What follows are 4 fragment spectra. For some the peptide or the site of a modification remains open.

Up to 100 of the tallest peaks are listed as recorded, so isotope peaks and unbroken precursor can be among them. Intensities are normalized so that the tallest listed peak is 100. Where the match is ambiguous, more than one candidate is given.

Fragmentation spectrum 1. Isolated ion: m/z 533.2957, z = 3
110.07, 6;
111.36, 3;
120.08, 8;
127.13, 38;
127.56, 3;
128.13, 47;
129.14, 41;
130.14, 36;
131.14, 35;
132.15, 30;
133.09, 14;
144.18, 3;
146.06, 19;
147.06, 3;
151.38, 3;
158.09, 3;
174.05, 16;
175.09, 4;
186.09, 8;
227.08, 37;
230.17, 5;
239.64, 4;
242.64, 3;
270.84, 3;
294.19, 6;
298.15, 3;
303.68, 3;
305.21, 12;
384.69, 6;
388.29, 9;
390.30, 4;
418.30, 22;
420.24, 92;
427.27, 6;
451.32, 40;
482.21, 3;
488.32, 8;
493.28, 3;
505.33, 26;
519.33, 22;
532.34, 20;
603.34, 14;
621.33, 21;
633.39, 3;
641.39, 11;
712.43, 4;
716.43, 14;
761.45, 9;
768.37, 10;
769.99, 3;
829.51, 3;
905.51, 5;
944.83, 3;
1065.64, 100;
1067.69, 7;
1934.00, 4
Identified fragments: 488.32 is y4, 603.34 is y5 +D, 716.43 is y6 +I, 829.51 is y7 +L, 493.28 is b2 +[+304.2071]-MG, 621.33 is b3 +Q, 768.37 is b4 +M[+15.9949], 158.09 is y1-NH3, 305.21 is cleaved tag, 127.13 is reporter, 128.13 is reporter, 129.14 is reporter, 130.14 is reporter, 131.14 is reporter, 132.15 is reporter
Best match: [+304.2071]-MGQM[+15.9949]LIDTVLR picked at isotope +1, fairly confident, 90%
Intensity explained: 36%
Bonds covered: 6 of 10
Stretches of unproven order: M1-G2, T8-R11

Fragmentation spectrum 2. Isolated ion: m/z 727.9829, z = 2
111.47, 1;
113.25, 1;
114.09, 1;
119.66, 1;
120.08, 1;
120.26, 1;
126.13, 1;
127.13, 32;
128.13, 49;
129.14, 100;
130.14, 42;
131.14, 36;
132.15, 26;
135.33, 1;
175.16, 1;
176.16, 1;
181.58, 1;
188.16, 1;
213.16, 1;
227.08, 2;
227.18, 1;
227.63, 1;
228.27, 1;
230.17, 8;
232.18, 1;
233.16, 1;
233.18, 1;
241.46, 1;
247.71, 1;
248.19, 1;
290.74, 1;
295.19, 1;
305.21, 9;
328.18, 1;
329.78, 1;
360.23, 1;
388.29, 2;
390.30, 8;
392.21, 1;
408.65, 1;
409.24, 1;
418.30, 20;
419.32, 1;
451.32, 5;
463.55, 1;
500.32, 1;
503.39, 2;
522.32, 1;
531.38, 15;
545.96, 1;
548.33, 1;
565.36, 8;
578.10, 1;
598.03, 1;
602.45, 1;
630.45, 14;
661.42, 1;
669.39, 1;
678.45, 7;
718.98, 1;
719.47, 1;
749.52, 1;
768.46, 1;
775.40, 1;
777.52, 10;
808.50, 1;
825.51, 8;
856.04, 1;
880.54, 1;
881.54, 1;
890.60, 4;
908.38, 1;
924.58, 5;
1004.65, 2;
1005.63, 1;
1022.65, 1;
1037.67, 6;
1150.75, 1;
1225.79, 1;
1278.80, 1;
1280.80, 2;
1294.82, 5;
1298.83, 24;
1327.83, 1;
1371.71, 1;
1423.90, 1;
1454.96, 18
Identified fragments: 451.32 is y1 +K[+304.2071], 565.36 is y2 +N, 678.45 is y3 +L, 825.51 is y4 +F, 924.58 is y5 +V, 1037.67 is y6 +I, 418.30 is b1 +[+304.2071]-I, 531.38 is b2 +I, 630.45 is b3 +V, 777.52 is b4 +F, 890.60 is b5 +L, 1004.65 is b6 +N, 548.33 is y2-NH3, 661.42 is y3-NH3, 390.30 is a1, 503.39 is a2, 602.45 is a3, 749.52 is a4, 718.98 is parent-H2O^2, 719.47 is parent-NH3^2, 1454.96 is parent, 213.16 is int. IV, 360.23 is int. IVF, 120.08 is immonium F, 305.21 is cleaved tag, 126.13 is reporter, 127.13 is reporter, 128.13 is reporter, 129.14 is reporter, 130.14 is reporter, 131.14 is reporter, 132.15 is reporter
Best match: [+304.2071]-IIVFLNK[+304.2071], confident, 99%
Intensity explained: 87%
Bonds covered: 6 of 6
Stretches of unproven order: none

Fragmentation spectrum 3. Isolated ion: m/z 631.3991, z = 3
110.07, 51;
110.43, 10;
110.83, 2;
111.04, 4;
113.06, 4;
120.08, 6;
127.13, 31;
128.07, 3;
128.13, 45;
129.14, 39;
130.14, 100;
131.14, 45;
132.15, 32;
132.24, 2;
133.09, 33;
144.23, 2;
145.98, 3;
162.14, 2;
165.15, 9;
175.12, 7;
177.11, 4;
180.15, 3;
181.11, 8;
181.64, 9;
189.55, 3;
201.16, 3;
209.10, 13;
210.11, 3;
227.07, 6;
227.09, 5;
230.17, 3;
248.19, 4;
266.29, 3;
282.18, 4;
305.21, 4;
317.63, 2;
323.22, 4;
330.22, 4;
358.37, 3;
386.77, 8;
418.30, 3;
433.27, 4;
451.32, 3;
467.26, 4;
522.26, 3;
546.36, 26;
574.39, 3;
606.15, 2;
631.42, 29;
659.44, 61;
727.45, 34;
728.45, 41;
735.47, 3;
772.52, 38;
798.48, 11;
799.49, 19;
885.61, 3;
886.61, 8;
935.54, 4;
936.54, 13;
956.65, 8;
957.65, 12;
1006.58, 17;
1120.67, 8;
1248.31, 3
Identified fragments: 175.12 is y1 +R, 727.45 is y7, 798.48 is y8 +A, 935.54 is y9 +H, 1006.58 is y10 +A, 433.27 is b2 +[+304.2071]-AG, 546.36 is b3 +I, 659.44 is b4 +L, 772.52 is b5 +I, 885.61 is b6 +I, 956.65 is b7 +A, 181.11 is int. AH-CO, 209.10 is int. AH, 282.18 is int. APL, 110.07 is immonium H, 305.21 is cleaved tag, 127.13 is reporter, 128.13 is reporter, 129.14 is reporter, 130.14 is reporter, 131.14 is reporter, 132.15 is reporter, 210.11 is int. AH 13C, 728.45 is y7 13C, 799.49 is y8 13C, 886.61 is b6 13C, 936.54 is y9 13C, 957.65 is b7 13C
Best match: [+304.2071]-AGILIIAHAPLASALR picked at isotope +1, confident, 99%
Intensity explained: 77%
Bonds covered: 9 of 15
Stretches of unproven order: A1-G2, P10-L15

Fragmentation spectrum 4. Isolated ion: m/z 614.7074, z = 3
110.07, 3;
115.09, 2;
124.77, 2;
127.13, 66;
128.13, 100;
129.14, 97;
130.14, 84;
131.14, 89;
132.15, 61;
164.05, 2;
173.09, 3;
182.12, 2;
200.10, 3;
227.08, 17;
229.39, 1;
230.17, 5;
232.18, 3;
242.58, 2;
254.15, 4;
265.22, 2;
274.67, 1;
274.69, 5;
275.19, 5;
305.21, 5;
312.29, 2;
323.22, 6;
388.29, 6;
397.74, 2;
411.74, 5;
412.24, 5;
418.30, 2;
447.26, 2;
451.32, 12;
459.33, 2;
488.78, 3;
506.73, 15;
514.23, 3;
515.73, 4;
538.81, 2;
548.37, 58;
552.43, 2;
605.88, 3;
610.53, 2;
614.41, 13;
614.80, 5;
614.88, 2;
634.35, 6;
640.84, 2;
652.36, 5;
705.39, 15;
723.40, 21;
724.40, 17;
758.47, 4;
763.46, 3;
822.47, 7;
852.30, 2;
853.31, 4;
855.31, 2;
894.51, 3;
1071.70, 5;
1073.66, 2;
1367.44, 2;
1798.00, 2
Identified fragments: 451.32 is y1 +K[+304.2071], 548.37 is y2 +P, 274.69 is y2^2, 652.36 is b3 +[+304.2071]-M[+15.9949]VT, 723.40 is b4 +A, 822.47 is b5 +V, 758.47 is y4-NH3, 634.35 is b3-H2O, 705.39 is b4-H2O, 173.09 is int. TA, 200.10 is int. AQ, 305.21 is cleaved tag, 127.13 is reporter, 128.13 is reporter, 129.14 is reporter, 130.14 is reporter, 131.14 is reporter, 132.15 is reporter, 275.19 is y2^2 13C, 724.40 is b4 13C
Best match: [+304.2071]-M[+15.9949]VTAVATAQVPK[+304.2071] picked at isotope +2, tentative, 55%

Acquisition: The digesting enzyme was trypsin. Instrument of acquisition: Orbitrap Exploris 480. Fragments with a clear isotope pattern were recalculated as singly charged ions.